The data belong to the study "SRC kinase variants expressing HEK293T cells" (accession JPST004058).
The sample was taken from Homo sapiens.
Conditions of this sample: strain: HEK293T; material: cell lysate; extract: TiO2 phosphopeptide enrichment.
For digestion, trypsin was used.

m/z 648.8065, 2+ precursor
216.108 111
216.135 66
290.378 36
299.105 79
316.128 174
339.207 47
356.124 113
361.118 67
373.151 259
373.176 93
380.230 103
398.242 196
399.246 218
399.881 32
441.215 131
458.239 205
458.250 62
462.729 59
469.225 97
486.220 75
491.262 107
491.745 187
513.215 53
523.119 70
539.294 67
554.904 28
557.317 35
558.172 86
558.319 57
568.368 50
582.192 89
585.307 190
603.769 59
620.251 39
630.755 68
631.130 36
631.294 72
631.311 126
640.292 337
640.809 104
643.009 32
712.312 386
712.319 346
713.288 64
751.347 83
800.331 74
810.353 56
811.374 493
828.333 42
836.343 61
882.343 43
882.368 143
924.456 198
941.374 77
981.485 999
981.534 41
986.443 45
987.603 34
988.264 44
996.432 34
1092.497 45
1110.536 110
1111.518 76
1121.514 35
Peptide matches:
1. WEGLVY(ph)APPGK 0.99
Mods: phosphorylation on Y6 | Formula: C59H86N13O18P | Calculated mass: 1295.5951 Da | Intensity explained: 48% | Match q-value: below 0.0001 | Organism: Homo sapiens | Neutral mass: 1295.598 Da | Order not fixed by the main ion series: P9-K11
Ions assigned: 316.13 b2, 373.15 b3, 380.23 y4-H2O, 398.24 y4, 462.73 y8++, 513.22 GLVY(ph) internal, 585.31 b5, 640.29 prec-NH3++, 712.31 y6, 811.37 y7, 828.33 b6, 924.46 y8, 981.49 y9, 996.43 b8, 1092.50 y10-H2O, 1110.54 y10